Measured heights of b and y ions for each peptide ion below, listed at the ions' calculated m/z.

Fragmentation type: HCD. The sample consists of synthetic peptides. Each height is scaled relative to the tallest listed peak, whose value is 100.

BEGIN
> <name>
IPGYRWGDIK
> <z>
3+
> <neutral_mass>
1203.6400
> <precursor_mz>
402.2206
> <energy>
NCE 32
#m/z | intensidade [%] | atribuição
147.113 | 87 | y1
211.144 | 2 | b2
260.197 | 100 | y2
268.166 | 1 | b3
375.224 | 1 | y3
432.245 | 3 | y4
469.248 | 2 | y7^2
473.233 | 2 | b8^2
497.759 | 22 | y8^2
546.285 | 30 | y9^2
618.325 | 3 | y5
774.426 | 2 | y6
937.489 | 3 | y7
945.458 | 7 | b8
994.510 | 10 | y8
END

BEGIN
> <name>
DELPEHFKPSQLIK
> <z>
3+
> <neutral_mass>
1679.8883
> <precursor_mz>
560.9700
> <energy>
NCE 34
#m/z | intensidade [%] | atribuição
147.113 | 15 | y1
245.077 | 100 | b2
260.197 | 10 | y2
343.216 | 3 | y6^2
358.161 | 3 | b3
373.281 | 3 | y3
407.263 | 1 | y7^2
455.214 | 1 | b4
480.797 | 1 | y8^2
501.340 | 1 | y4
549.327 | 23 | y9^2
588.372 | 1 | y5
613.848 | 5 | y10^2
662.375 | 51 | y11^2
685.424 | 16 | y6
711.357 | 1 | b12^2
718.917 | 16 | y12^2
721.315 | 1 | b6
783.438 | 1 | y13^2
813.519 | 5 | y7
868.384 | 1 | b7
960.588 | 5 | y8
996.479 | 1 | b8
1097.647 | 1 | y9
END

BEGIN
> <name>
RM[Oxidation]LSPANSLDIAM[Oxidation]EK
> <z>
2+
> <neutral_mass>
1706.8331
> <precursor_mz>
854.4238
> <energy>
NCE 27
#m/z | intensidade [%] | atribuição
147.113 | 28 | y1
276.155 | 39 | y2
423.191 | 31 | y3
494.228 | 39 | y4
504.260 | 26 | b4
551.271 | 28 | b10^2
607.312 | 100 | y5
607.814 | 23 | b11^2
643.332 | 27 | b12^2
716.850 | 10 | b13^2
722.339 | 11 | y6
781.371 | 10 | b14^2
786.393 | 8 | b7
986.509 | 7 | b9
1101.536 | 90 | b10
1204.588 | 10 | y11
1214.620 | 32 | b11
1285.657 | 28 | b12
1432.692 | 19 | b13
1561.735 | 7 | b14
END

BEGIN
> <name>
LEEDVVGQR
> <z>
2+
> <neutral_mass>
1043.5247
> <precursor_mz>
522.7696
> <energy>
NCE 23
#m/z | intensidade [%] | atribuição
175.119 | 9 | y1
243.134 | 94 | b2
303.178 | 4 | y2
360.199 | 54 | y3
372.177 | 14 | b3
401.706 | 5 | y7^2
459.267 | 50 | y4
466.228 | 12 | y8^2
487.203 | 12 | b4
586.272 | 19 | b5
673.363 | 30 | y6
685.340 | 13 | b6
802.405 | 100 | y7
931.448 | 14 | y8
END

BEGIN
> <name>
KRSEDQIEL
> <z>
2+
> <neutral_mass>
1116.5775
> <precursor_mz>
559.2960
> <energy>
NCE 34
#m/z | intensidade [%] | atribuição
132.102 | 50 | y1
251.143 | 1 | b4^2
261.145 | 21 | y2
285.203 | 8 | b2
308.656 | 24 | b5^2
372.235 | 2 | b3
372.685 | 84 | b6^2
374.229 | 6 | y3
429.227 | 66 | b7^2
493.749 | 57 | b8^2
501.278 | 11 | b4
502.287 | 4 | y4
616.305 | 55 | b5
617.314 | 11 | y5
744.363 | 100 | b6
857.448 | 50 | b7
986.490 | 20 | b8
989.490 | 2 | y8
END

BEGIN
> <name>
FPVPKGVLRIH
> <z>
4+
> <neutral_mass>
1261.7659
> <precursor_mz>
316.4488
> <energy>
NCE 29
#m/z | intensidade [%] | atribuição
156.077 | 29 | y1
245.128 | 4 | b2
269.161 | 5 | y2
269.677 | 4 | y4^2
307.199 | 26 | y8^3
319.211 | 3 | y5^2
340.222 | 2 | y9^3
344.197 | 2 | b3
347.722 | 13 | y6^2
372.573 | 6 | y10^3
411.769 | 44 | y7^2
425.262 | 8 | y3
441.250 | 1 | b4
460.295 | 72 | y8^2
509.830 | 5 | y9^2
538.346 | 29 | y4
637.414 | 8 | y5
694.436 | 100 | y6
822.531 | 23 | y7
919.584 | 1 | y8
END

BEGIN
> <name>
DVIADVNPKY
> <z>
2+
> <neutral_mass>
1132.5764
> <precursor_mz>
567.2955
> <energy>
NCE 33
#m/z | intensidade [%] | atribuição
182.081 | 9 | y1
215.103 | 78 | b2
310.176 | 17 | y2
328.187 | 17 | b3
399.224 | 5 | b4
407.229 | 79 | y3
460.248 | 3 | y8^2
514.251 | 3 | b5
521.272 | 18 | y4
620.340 | 25 | y5
735.367 | 43 | y6
806.404 | 100 | y7
919.488 | 57 | y8
END